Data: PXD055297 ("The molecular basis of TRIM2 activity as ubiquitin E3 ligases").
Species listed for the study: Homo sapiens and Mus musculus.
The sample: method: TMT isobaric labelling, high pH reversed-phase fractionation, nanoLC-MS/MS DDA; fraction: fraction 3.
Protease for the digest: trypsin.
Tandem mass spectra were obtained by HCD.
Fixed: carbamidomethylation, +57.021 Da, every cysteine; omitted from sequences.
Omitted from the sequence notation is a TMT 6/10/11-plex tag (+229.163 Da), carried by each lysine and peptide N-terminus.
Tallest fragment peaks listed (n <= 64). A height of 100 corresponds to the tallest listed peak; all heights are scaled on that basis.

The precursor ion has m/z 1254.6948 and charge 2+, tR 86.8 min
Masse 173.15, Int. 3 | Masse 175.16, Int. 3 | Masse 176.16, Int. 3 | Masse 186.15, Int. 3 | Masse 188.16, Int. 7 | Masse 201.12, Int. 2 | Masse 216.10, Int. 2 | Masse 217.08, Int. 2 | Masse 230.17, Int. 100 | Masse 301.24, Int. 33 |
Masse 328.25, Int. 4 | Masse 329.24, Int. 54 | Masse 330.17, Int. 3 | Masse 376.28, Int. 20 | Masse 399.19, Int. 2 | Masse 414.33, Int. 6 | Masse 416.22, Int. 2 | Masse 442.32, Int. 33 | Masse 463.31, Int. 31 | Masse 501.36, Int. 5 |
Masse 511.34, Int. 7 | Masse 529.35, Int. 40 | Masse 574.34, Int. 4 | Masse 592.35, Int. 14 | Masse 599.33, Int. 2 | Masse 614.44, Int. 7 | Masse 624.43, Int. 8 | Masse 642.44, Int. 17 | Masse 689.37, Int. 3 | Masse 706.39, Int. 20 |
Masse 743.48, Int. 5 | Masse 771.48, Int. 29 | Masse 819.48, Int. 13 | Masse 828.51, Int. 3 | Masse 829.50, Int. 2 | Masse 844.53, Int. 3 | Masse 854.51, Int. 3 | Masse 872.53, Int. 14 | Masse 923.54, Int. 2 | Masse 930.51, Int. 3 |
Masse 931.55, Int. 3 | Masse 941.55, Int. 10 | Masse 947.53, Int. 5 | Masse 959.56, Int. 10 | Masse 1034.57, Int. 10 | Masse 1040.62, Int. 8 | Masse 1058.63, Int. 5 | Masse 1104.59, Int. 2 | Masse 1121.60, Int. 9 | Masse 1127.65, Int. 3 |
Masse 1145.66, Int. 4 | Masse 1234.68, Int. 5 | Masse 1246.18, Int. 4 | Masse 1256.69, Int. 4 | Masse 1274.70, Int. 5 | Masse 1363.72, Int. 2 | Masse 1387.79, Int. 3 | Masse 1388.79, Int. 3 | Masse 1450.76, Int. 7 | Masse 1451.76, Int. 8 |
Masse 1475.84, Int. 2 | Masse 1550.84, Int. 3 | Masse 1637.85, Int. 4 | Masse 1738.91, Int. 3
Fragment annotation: 201.12 = LS internal, 216.10 = SQ internal, 217.08 = SE internal, 230.17 = tag ion, 301.24 = a1, 329.24 = b1, 330.17 = SLE internal, 376.28 = y1, 414.33 = a2, 442.32 = b2, 463.31 = y2, 501.36 = a3, 511.34 = b3-H2O, 529.35 = b3, 574.34 = y3-H2O, 592.35 = y3, 614.44 = a4, 624.43 = b4-H2O, 642.44 = b4, 689.37 = y4-NH3, 706.39 = y4, 743.48 = a5, 771.48 = b5, 819.48 = y5, 844.53 = a6, 854.51 = b6-H2O, 872.53 = b6, 930.51 = y6-NH3, 941.55 = b7-H2O, 947.53 = y6, 959.56 = b7, 1034.57 = y7, 1040.62 = b8-H2O, 1058.63 = b8, 1121.60 = y8, 1127.65 = b9-H2O, 1145.66 = b9, 1234.68 = y9, 1246.18 = parent-NH3++, 1256.69 = b10-H2O, 1274.70 = b10, 1363.72 = y10, 1387.79 = b11, 1388.79 = b11 M+1, 1450.76 = y11, 1451.76 = y11 M+1
Proposed sequence: VLSLETSVSELSSQLNESK (confident)
Molecular formula: C102[13C]8H188N24[15N]2O39
Calculated monoisotopic mass: 2507.3736 Da
Explained intensity: 92%
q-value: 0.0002
Source protein: Early endosome antigen 1 (Eea1, Q8BL66)
Taxon: Mus musculus
Residues whose order the peaks leave open: none